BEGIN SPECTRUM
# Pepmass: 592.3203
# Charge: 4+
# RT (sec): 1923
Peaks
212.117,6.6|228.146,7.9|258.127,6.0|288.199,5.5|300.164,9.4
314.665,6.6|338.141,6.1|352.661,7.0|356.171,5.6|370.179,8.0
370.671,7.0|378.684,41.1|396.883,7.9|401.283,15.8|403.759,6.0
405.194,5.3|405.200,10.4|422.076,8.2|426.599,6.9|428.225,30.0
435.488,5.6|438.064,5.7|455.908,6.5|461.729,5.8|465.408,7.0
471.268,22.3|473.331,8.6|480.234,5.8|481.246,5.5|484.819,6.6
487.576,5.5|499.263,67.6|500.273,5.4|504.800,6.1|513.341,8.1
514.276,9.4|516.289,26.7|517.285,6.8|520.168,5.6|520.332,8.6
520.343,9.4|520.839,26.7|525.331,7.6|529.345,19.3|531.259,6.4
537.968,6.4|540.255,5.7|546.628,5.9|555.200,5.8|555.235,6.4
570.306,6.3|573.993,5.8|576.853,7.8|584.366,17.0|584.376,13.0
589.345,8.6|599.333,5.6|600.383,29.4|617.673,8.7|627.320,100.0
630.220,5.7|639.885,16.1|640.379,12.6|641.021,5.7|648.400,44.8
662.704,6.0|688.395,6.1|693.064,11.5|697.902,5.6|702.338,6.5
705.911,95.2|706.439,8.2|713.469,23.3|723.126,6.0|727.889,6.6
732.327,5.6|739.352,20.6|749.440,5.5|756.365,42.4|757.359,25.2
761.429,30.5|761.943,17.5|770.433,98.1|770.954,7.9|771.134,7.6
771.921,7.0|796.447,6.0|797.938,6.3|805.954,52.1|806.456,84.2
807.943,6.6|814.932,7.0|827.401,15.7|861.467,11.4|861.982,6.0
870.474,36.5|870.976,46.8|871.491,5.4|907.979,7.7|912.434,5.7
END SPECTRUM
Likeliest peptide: ARAEAQEAEDQQARVLAQLLR
Posterior probability: 99%
Modifications: none
Chemical formula: C98H168N34O34
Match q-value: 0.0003
Protein: ProSAAS (Pcsk1n, Q9QXV0)
Taxon: Mus musculus
Peak labels: 228.146 = b2 | 288.199 = y2 | 378.684 = b7^2 | 401.283 = y3 | 405.200 = b8-18^2 | 428.225 = b4 | 471.268 = a5 | 481.246 = b5-18 | 484.819 = y8^2 | 499.263 = b5 | 520.343 = y9^2 | 529.345 = y4 | 584.366 = y10^2 | 600.383 = y5 | 627.320 = b6 | 639.885 = y11-17^2 | 648.400 = y11^2 | 705.911 = y12^2 | 713.469 = y6 | 756.365 = b7 | 761.429 = y13-18^2 | 770.433 = y13^2 | 805.954 = y14^2 | 806.456 = y14^2 iso1 | 827.401 = b8 | 861.467 = y15-18^2 | 870.474 = y15^2 | 870.976 = y15^2 iso1

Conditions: Organism: Mus musculus. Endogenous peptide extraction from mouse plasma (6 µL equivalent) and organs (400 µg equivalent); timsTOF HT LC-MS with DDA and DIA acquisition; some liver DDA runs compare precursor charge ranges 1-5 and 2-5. Experimental condition: material: hippocampus; extract: endogenous peptide extract. Was there a digestion step? No, the peptides were measured without protease treatment. For these measurements the instrument was timsTOF HT.